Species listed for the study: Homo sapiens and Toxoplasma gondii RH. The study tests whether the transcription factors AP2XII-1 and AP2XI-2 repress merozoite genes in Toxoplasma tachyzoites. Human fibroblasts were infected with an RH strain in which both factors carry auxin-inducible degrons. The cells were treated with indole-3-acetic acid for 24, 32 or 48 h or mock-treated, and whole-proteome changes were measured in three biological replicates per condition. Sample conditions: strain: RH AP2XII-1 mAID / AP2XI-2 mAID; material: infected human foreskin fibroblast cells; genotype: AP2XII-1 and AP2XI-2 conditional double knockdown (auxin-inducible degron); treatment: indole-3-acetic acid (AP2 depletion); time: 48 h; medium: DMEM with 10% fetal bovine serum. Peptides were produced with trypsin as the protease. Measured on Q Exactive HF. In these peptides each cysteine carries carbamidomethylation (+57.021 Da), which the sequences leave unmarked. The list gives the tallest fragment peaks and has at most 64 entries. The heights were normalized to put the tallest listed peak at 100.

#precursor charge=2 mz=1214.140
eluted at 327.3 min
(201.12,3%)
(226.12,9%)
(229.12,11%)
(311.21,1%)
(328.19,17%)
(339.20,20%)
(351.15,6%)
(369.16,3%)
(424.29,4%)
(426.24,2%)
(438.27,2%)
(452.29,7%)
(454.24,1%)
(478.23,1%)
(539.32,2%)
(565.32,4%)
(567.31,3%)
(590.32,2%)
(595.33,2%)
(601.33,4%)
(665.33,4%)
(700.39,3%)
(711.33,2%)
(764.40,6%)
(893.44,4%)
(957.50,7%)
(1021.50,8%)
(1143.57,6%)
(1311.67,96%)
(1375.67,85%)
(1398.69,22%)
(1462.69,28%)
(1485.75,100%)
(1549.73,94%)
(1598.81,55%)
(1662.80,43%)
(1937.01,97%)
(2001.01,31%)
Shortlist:
1) DLVVPQLISSPAWQEVTEM[+15.9949]LR (confidence 99%)
PTMs: oxidation on M19; Matched intensity: 80%; Backbone bonds with an ion: 11 of 20; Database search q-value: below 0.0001; Taxon: Toxoplasma gondii
Identified fragments: 665.33: y5, 764.40: y6, 893.44: y7, 1021.50: y8, 1375.67: y11, 1462.69: y12, 1549.73: y13, 1662.80: y14, 2001.01: y17, 229.12: b2, 328.19: b3, 601.33: y5-CH4SO, 700.39: y6-CH4SO, 957.50: y8-CH4SO, 1311.67: y11-CH4SO, 1598.81: y14-CH4SO, 1937.01: y17-CH4SO, 201.12: a2, 226.12: int. PQ, 339.20: int. PQL, 438.27: int. VPQL, 452.29: int. PQLI